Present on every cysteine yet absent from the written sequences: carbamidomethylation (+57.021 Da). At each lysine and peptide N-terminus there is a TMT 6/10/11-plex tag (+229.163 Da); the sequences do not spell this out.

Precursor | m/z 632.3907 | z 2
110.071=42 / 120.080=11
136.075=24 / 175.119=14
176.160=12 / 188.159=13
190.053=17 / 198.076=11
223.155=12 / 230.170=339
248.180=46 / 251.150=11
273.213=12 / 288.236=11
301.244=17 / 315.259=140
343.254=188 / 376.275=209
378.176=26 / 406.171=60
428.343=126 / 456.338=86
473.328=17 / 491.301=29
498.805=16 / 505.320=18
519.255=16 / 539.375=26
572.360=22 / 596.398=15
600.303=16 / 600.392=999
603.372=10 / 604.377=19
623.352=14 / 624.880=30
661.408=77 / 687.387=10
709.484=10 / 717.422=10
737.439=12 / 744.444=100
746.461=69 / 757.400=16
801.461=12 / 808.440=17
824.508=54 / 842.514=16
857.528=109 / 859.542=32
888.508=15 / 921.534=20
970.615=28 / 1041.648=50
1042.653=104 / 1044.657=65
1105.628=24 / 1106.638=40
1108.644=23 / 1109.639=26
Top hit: IIM[Oxidation]GLDK
Certainty: 99%
PTMs: oxidation on M3 | Elemental formula: C51[13C]8H104N10[15N]2O15S | Precursor mass error: -0.4 ppm | Backbone bonds with an ion: 5 of 6 | Observed mass: 1262.767 Da
Fragment matches:
110.071=42 [unassigned] / 120.080=11 [unassigned]
136.075=24 [unassigned] / 175.119=14 [unassigned]
176.160=12 [unassigned] / 188.159=13 [unassigned]
190.053=17 [unassigned] / 198.076=11 [unassigned]
223.155=12 [unassigned] / 230.170=339 [cleaved tag]
248.180=46 [unassigned] / 251.150=11 [unassigned]
273.213=12 [unassigned] / 288.236=11 [unassigned]
301.244=17 [unassigned] / 315.259=140 [a1]
343.254=188 [b1] / 376.275=209 [y1]
378.176=26 [unassigned] / 406.171=60 [unassigned]
428.343=126 [a2] / 456.338=86 [b2]
473.328=17 [unassigned] / 491.301=29 [y2]
498.805=16 [unassigned] / 505.320=18 [unassigned]
519.255=16 [unassigned] / 539.375=26 [b3-CH4SO]
572.360=22 [unassigned] / 596.398=15 [b4-CH4SO]
600.303=16 [unassigned] / 600.392=999 [p-CH4SO²⁺]
603.372=10 [b3] / 604.377=19 [unassigned]
623.352=14 [unassigned] / 624.880=30 [unassigned]
661.408=77 [y4] / 687.387=10 [unassigned]
709.484=10 [b5-CH4SO] / 717.422=10 [unassigned]
737.439=12 [unassigned] / 744.444=100 [y5-CH4SO]
746.461=69 [unassigned] / 757.400=16 [unassigned]
801.461=12 [unassigned] / 808.440=17 [y5]
824.508=54 [b6-CH4SO] / 842.514=16 [unassigned]
857.528=109 [y6-CH4SO] / 859.542=32 [unassigned]
888.508=15 [b6] / 921.534=20 [y6]
970.615=28 [unassigned] / 1041.648=50 [unassigned]
1042.653=104 [unassigned] / 1044.657=65 [unassigned]
1105.628=24 [unassigned] / 1106.638=40 [unassigned]
1108.644=23 [unassigned] / 1109.639=26 [unassigned]

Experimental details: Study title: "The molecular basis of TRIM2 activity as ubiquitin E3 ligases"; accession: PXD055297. The study covers Homo sapiens and Mus musculus. Sample conditions: method: TMT isobaric labelling, high pH reversed-phase fractionation, nanoLC-MS/MS DDA; fraction: fraction 7. The digest was prepared with trypsin. Dissociation method: HCD.